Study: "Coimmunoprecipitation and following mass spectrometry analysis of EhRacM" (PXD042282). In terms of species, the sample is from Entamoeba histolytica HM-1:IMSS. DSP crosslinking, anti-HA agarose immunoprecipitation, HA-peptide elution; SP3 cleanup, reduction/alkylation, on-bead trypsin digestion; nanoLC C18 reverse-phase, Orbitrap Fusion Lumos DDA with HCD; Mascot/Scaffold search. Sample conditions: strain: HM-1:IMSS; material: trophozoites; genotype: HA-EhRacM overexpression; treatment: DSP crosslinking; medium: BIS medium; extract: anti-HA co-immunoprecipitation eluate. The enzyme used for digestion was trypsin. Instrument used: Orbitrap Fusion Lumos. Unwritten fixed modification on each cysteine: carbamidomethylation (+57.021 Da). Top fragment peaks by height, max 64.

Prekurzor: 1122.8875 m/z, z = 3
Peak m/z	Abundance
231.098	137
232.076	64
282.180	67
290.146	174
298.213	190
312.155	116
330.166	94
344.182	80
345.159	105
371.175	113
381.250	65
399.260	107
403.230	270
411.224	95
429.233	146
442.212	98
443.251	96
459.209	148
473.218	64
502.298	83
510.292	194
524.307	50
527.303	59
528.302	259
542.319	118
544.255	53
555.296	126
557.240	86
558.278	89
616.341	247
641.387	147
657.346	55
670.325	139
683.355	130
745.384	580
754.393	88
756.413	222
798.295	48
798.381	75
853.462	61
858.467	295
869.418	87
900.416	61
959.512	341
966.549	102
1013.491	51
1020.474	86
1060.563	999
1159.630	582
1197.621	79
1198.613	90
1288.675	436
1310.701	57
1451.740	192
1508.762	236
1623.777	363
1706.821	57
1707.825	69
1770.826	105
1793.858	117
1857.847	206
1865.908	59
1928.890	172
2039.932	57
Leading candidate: VVVTEIDPICALQASM[+15.9949]N[+0.9840]GYEVTTIENVLDR (confident)
Modifications: oxidation on M16 and deamidation on N17; Matched intensity: 86%; Backbone bonds with an ion: 25 of 29; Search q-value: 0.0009; Precursor neutral mass: 3365.641 Da; Order taken from the database: C10-A11, D29-R30
Labelled peaks:
ion	m/z
int(TE)	231.098
int(CA)	232.076
y2	290.146
b3	298.213
int(VTE-H2O)	312.155
int(VTE)	330.166
int(TEI)	344.182
int(ICA)	345.159
int(PIC)	371.175
b4-H2O	381.250
b4	399.260
y3	403.230
int(VVTE)	429.233
int(PICA)	442.212
int(VTEI)	443.251
int(TEID)	459.209
int(CALQ)	473.218
y4	502.298
b5-H2O	510.292
b5	528.302
int(PICAL)	555.296
y5	616.341
b6	641.387
int(PICALQ)	683.355
y6	745.384
b7	756.413
b8	853.462
y7	858.467
y8	959.512
b9	966.549
y18-NH3(2+)	1020.474
y9	1060.563
y10	1159.630
b11	1197.621
y11	1288.675
b12	1310.701
y12	1451.740
y13	1508.762
y14	1623.777
y15-CH4SO	1706.821
y15-CH4SO isotope	1707.825
y15	1770.826
y16-CH4SO	1793.858
y16	1857.847
y17	1928.890
y18-NH3	2039.932